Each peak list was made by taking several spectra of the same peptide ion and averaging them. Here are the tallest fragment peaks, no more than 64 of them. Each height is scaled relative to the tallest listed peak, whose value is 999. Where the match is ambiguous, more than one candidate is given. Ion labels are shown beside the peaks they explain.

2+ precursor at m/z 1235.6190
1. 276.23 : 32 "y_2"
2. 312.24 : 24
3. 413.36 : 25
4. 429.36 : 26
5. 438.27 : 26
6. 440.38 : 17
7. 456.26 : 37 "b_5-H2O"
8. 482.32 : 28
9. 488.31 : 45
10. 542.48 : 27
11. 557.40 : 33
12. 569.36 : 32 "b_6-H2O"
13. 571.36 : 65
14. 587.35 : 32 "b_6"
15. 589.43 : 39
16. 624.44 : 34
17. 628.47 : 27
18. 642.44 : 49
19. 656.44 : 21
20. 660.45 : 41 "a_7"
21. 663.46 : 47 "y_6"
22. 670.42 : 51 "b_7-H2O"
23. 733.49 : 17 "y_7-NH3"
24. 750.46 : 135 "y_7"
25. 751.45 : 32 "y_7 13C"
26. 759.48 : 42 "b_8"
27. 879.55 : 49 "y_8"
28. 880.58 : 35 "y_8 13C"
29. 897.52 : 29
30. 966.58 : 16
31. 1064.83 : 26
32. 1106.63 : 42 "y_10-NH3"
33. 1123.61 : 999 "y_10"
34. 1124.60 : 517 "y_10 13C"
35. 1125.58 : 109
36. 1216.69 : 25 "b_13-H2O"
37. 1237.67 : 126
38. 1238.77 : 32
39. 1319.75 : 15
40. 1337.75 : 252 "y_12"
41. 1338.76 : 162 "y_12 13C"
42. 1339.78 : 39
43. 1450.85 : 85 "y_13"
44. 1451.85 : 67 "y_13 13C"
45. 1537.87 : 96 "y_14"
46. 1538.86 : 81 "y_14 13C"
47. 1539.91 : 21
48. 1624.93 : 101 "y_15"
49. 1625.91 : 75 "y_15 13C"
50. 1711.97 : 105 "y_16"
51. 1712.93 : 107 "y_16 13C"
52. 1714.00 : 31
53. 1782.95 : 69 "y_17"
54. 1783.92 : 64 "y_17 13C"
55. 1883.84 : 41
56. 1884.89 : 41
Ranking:
* VASTDLTASSSLTLPFESSSNVTR	99%
Modified residues: none; Elemental formula: C104H172N28O41; Intensity explained: 77%; Order taken from the database: V1-L6, T13-L14, P15-F16, S19-V22, T23-R24

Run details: Organism of origin: Zea mays. Fragmented using HCD. Expect fragment mass errors of up to 0.5 m/z.